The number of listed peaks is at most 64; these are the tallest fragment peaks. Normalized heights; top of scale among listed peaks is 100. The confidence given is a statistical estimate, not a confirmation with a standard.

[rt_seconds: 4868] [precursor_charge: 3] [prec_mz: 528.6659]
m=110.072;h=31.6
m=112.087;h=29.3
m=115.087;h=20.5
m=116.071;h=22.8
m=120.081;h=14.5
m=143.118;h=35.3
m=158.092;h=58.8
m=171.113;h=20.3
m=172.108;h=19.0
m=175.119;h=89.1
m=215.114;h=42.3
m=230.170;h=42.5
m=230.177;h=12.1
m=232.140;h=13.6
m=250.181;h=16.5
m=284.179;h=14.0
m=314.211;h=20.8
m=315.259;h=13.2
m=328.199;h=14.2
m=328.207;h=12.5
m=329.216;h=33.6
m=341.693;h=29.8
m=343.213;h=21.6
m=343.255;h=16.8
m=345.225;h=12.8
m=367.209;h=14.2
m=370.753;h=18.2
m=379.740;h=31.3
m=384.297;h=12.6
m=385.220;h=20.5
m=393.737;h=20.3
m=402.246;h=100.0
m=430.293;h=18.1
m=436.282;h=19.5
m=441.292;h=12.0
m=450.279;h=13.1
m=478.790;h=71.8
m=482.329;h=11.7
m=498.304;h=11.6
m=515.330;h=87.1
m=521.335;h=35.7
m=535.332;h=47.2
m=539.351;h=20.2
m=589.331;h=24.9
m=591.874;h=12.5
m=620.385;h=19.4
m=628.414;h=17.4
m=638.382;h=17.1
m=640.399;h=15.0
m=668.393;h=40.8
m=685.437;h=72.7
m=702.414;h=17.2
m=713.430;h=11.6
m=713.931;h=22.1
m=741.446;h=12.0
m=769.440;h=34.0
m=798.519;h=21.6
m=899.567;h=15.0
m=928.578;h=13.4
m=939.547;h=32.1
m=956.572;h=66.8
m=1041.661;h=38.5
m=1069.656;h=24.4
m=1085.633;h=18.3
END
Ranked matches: {"(+229.16)-IRGETLGIIGLGR": "very high"}
Formula: C67[13C]4H127N20[15N]O19 | Precursor mass error: +2.3 ppm | Backbone bonds with an ion: 11 of 12 | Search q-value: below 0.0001 | From protein: C-terminal-binding protein 1 (CTBP1, Q13363) | Protein positions: 172-184 | Organism: Homo sapiens
Peak identities: 175.119 -> y1, 232.140 -> y2, 345.225 -> y3, 402.246 -> y4, 515.330 -> y5, 628.414 -> y6, 685.437 -> y7, 798.519 -> y8, 1085.633 -> y11, 343.255 -> b1, 250.181 -> b2(2+), 343.213 -> b4(2+), 393.737 -> b5(2+), 450.279 -> b6(2+), 956.572 -> b7, 478.790 -> b7(2+), 1069.656 -> b8, 535.332 -> b8(2+), 591.874 -> b9(2+), 620.385 -> b10(2+), 158.092 -> y1-17, 215.114 -> y2-17, 328.199 -> y3-17, 385.220 -> y4-17, 498.304 -> y5-17, 482.329 -> b2-17, 539.351 -> b3-17, 668.393 -> b4-17, 769.440 -> b5-17, 939.547 -> b7-17, 315.259 -> a1, 928.578 -> a7, 1041.661 -> a8, 143.118 -> int. LG-28, 171.113 -> int. LG, 112.087 -> immonium R-17, 230.170 -> intact tag

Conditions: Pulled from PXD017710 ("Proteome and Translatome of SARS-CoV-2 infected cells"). organism=Homo sapiens. Sample details: run type: fraction series; material: cells; fraction: 7. Proteins were cut into peptides with trypsin. The spectra come from Q Exactive HF, and fragmentation was by HCD.